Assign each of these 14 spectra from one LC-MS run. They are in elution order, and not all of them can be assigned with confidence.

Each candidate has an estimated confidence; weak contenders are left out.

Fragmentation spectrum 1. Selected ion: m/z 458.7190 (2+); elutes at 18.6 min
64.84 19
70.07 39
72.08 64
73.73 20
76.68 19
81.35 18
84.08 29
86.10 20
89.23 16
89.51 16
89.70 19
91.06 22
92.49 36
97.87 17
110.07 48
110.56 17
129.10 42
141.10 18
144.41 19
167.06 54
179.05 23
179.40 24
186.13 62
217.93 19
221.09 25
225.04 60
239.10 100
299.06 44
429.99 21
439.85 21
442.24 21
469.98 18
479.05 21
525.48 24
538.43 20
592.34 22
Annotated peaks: 84.08 imm K-NH3, 110.07 imm H
Candidate peptides: {"KHAEM(ox)ER": 0.60}

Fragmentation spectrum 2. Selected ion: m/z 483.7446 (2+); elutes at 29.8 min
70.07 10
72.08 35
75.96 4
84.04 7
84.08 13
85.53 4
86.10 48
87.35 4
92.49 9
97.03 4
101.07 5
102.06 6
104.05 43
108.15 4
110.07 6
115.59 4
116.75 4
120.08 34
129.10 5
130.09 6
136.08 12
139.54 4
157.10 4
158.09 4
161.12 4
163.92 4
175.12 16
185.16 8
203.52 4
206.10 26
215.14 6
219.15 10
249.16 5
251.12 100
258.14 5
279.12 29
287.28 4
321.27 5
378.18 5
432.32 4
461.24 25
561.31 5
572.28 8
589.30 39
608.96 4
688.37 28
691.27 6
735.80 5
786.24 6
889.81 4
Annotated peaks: 175.12 y1 +R, 461.24 y4 +ANT, 589.30 y5 +Q, 688.37 y6 +V, 279.12 b2 +MF, 378.18 b3 +V, 158.09 y1-NH3, 572.28 y5-NH3, 251.12 a2, 72.08 imm V, 84.04 imm Q-NH3, 101.07 imm Q, 104.05 imm M, 120.08 imm F
Candidate peptides: {"MFVQANTR": 0.98}
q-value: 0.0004
Source protein: Dipeptidyl peptidase 3 (DPP3, A0A671VIP8)

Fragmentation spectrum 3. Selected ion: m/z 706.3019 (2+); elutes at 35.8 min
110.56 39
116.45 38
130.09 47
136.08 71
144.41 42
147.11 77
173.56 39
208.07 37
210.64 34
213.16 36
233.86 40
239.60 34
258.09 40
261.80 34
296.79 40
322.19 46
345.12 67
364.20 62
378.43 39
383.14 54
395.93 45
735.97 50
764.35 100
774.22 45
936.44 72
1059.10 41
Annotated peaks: 147.11 y1 +K, 764.35 y7, 936.44 y9 +AT, 258.09 b2 +C(cam)P, 345.12 b3 +S, 130.09 y1-NH3, 136.08 imm Y
Candidate peptides: {"C(cam)PSMATPADNYGK": 0.90}
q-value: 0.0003
Source protein: Betaine--homocysteine S-methyltransferase 1-like (LOC115582329, A0A671UW19)

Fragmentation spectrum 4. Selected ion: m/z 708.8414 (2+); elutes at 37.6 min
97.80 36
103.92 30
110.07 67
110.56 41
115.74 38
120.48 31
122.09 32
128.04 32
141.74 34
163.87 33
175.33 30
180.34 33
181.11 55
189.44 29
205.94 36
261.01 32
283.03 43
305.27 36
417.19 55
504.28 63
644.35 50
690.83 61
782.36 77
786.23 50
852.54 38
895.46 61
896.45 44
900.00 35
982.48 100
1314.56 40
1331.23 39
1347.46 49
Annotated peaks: 504.28 y4, 782.36 y6 +YD, 895.46 y7 +I, 982.48 y8 +S, 417.19 b4-H2O, 110.07 imm H
Candidate peptides: {"EPAHSIYDTVER": 0.90}
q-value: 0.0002
Source protein: Asparagine synthetase [glutamine-hydrolyzing] (ASNS, A0A671WEI7)

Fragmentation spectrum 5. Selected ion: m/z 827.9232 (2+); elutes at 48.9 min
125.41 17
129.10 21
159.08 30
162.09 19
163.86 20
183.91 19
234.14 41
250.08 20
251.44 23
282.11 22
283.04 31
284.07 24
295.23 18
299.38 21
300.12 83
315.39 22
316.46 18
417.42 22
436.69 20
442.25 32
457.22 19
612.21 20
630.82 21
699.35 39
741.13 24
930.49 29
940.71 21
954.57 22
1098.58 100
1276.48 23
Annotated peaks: 234.14 y2 +SK, 930.49 y9, 1098.58 y11 +PA, 699.35 y14++ +PSD, 159.08 b2 +TG, 129.10 y1-H2O, 282.11 int. PSD-H2O, 300.12 int. PSD
Candidate peptides: {"TGVPSDPANNNGALISK": 0.90}
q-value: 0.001
Source protein: 2-aminomuconic semialdehyde dehydrogenase (ALDH8A1, A0A671W9X5)

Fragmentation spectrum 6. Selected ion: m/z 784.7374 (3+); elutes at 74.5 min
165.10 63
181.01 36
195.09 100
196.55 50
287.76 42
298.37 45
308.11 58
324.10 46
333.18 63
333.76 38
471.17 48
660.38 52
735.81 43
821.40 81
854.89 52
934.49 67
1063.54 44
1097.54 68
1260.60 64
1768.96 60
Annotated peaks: 333.18 y3 +GEK, 195.09 b2 +HG, 660.38 b7, 854.89 b17++
Candidate peptides: {"HGPVGLVHVDAHADTSDVVLGEK": 0.60}
Probably co-isolated: FC(cam)YYIGATSDAATK/2 at m/z 784.36, with 308.11 b2, 471.17 b3, 821.40 y9, 934.49 y10, 1097.54 y11

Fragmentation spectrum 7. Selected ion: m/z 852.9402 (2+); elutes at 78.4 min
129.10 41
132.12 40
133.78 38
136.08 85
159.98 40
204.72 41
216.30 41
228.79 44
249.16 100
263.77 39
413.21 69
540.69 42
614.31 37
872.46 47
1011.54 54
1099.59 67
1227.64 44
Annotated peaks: 413.21 y3 +HEK, 872.46 y8, 1099.59 y11 +GGL, 1227.64 y13 +GA, 129.10 y1-H2O, 249.16 a2, 136.08 imm Y
Candidate peptides: {"YLNSGAGGLGAAFIHEK": 0.90}
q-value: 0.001

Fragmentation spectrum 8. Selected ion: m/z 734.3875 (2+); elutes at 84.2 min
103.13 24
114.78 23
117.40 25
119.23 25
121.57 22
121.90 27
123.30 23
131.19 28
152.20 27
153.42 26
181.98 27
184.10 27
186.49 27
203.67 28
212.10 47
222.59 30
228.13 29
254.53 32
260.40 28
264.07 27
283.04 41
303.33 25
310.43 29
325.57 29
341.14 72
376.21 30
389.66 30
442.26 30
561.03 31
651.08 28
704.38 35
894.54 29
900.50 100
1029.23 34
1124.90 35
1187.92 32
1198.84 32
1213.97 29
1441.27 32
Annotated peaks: 704.38 y6, 900.50 y8 +PV, 228.13 b2 +LN
Candidate peptides: {"LNPNEPVSLDELK": 0.90}
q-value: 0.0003
Source protein: Acireductone dioxygenase (ADI1, A0A671VV66)

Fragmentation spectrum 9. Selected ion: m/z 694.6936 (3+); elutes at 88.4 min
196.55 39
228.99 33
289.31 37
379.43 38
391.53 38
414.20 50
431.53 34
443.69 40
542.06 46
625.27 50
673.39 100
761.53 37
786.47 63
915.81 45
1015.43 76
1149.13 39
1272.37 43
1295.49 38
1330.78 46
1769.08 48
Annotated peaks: 673.39 y7, 786.47 y8 +I, 625.27 b5, 443.69 b7++ +FN, 1015.43 b8 +E
Candidate peptides: {"DRTHDFNEPALIGGDIAIK": 0.90}
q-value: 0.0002
Source protein: Metalloendopeptidase (LOC115580127, A0A671UHR6)

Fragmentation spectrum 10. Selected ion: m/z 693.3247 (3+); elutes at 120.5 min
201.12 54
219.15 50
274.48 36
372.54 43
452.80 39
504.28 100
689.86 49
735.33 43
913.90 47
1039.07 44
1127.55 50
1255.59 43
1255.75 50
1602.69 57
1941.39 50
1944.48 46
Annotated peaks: 504.28 y4, 1127.55 y9, 1255.59 y10 +Q
Candidate peptides: {"DSQMYVVQPDTFYPPYK": 0.60}

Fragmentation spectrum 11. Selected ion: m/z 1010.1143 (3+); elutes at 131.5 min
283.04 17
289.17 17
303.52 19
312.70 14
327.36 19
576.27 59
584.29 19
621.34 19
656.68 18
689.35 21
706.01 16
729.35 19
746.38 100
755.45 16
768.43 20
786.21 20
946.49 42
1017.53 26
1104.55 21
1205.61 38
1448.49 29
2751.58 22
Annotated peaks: 576.27 y5, 689.35 y6 +L, 746.38 y7 +G, 946.49 y9 +SL, 1017.53 y10 +A, 1104.55 y11 +S, 1205.61 y12 +T, 1448.49 b13, 729.35 y7-NH3
Candidate peptides: {"TTSC(cam)C(cam)FGGPDYSDLYVTSASLGLGQSER": 0.90}
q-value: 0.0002
Source protein: Regucalcin (RGN, A0A671YSJ5)

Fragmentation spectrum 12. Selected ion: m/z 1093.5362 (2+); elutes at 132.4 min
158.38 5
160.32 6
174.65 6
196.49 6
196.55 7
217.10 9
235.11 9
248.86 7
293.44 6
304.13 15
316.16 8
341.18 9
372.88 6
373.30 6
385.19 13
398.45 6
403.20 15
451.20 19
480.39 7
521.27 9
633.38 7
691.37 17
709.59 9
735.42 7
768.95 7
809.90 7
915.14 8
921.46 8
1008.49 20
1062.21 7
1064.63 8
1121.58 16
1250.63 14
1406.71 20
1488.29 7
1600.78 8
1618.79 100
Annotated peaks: 521.27 y5, 691.37 y7 +GI, 921.46 y9 +TE, 1008.49 y10 +S, 1121.58 y11 +L, 1250.63 y12 +E, 1406.71 y14 +GV, 1618.79 y16 +PD, 809.90 y16++, 235.11 b2 +FS, 1600.78 y16-H2O, 217.10 b2-H2O, 451.20 b4-H2O
Candidate peptides: {"FSFSVPDGVELSTEGISGTTR": 0.90}
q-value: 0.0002
Source protein: Cytochrome P450, family 2, subfamily N, polypeptide 13 (LOC115592003, A0A671VYZ4)

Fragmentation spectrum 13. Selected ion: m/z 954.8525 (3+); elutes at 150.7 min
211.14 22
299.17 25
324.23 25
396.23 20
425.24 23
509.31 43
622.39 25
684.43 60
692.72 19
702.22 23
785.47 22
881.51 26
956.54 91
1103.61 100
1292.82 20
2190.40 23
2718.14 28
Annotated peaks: 684.43 y6, 785.47 y7 +T, 956.54 y9 +GN, 1103.61 y10 +F, 299.17 b3 +AIN, 396.23 b4 +P, 509.31 b5 +L, 622.39 b6 +I, 881.51 b9 +TGT, 211.14 int. PL, 324.23 int. PLI, 425.24 int. PLDV
Candidate peptides: {"AINPLITGTFGAFAGAASVFGNTPLDVIK": 0.90}
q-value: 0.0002
Source protein: Solute carrier family 25 member 1 (SLC25A1, A0A671TWE9)

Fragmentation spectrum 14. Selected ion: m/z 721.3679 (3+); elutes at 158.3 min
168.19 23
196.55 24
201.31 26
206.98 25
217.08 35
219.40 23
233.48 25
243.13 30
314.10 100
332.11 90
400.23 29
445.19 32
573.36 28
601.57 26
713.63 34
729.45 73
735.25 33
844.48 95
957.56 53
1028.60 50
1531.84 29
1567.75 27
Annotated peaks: 573.36 y5, 729.45 y7 +GV, 844.48 y8 +D, 957.56 y9 +I, 1028.60 y10 +A, 332.11 b3 +DSE, 445.19 b4 +I, 314.10 b3-H2O, 217.08 int. SE, 243.13 int. EI
Candidate peptides: {"DSEIISEMTQAIDGVLEALK": 0.90}
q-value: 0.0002
Source protein: Apolipoprotein B (APOB, A0A671VIR8)

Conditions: Organism(s): Sparus aurata. The sample: material: liver; trial: hypoxia; time: 48 h. Digest: trypsin. The experiment used Q Exactive as its mass spectrometer.